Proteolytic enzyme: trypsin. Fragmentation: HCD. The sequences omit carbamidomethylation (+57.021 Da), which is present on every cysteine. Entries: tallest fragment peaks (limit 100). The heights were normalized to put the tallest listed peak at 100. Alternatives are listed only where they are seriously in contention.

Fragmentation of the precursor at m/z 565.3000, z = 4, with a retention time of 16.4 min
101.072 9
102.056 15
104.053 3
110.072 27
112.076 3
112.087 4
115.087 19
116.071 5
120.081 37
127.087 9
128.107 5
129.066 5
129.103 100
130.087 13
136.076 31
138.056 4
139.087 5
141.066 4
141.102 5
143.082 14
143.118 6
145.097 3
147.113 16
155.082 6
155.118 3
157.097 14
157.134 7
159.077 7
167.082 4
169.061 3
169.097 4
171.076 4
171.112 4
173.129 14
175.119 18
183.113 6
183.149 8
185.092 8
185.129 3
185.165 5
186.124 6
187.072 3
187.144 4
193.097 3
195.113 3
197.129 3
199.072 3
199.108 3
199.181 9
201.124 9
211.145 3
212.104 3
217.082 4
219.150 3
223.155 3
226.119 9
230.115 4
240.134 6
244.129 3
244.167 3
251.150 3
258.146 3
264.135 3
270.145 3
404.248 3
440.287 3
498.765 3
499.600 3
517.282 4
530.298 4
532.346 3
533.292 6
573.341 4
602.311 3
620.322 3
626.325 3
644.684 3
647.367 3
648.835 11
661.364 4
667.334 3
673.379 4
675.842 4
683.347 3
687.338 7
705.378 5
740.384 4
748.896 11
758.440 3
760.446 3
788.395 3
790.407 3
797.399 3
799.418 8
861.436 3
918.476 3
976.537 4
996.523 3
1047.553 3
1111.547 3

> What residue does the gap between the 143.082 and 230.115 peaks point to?
The step is 87.033; serine (S) has residue mass 87.032 and matches it.

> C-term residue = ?
K, that is, lysine.

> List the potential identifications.
1. AASPPLKGSVSSEASELDKKEK (prob. 0.99)

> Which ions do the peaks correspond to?
102.06 Imm-E; 115.09 a2; 129.10 y1-H2O; 130.09 y1-NH3; 143.08 b2; 147.11 y1; 212.10 b3-H2O; 230.12 b3; 258.15 y2-H2O; 404.25 y3; 532.35 y4; 533.29 b12-NH3++; 644.68 y18+++; 647.37 y5; 667.33 y12-NH3++; 675.84 y12++; 760.45 y6; 788.40 y15-H2O++; 797.40 y15++; 861.44 y16++; 976.54 y8; 1047.55 y9